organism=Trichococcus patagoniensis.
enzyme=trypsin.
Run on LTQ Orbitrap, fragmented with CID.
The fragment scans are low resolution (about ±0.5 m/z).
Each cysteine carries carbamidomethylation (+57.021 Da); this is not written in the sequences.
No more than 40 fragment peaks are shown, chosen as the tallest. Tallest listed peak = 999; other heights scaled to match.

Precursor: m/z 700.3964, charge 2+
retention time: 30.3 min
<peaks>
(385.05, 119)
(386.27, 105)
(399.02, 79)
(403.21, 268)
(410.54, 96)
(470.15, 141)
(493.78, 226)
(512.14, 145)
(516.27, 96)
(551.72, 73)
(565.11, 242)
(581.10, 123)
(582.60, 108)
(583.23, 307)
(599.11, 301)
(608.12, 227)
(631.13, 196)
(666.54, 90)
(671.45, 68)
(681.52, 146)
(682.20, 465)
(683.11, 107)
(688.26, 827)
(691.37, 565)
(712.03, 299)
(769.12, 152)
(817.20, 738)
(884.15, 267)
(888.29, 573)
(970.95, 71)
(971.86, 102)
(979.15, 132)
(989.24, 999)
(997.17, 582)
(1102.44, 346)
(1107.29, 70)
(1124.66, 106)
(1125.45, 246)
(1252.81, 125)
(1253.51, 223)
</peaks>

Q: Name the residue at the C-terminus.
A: Residue: lysine (K).

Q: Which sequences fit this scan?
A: {"LAILTAEGDIQQK": "very high"}

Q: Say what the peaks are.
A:
- 989.24: y9+
- 688.26: y6+
- 817.20: y7+
- 997.17: b10+
- 888.29: y8+
- 691.37: prec-H2O++
- 1102.44: y10+
- 583.23: b6+
- 712.03: b7+
- 403.21: y3+
- 884.15: b9+
- 1125.45: b11+
- 565.11: b6-H2O+
- 608.12: y11++
- 1253.51: b12+
- 631.13: y5+
- 769.12: b8+
- 512.14: b5+
- 385.05: y3-H2O+
- 516.27: y4+
- 551.72: y10++
- 1107.29: b11-H2O+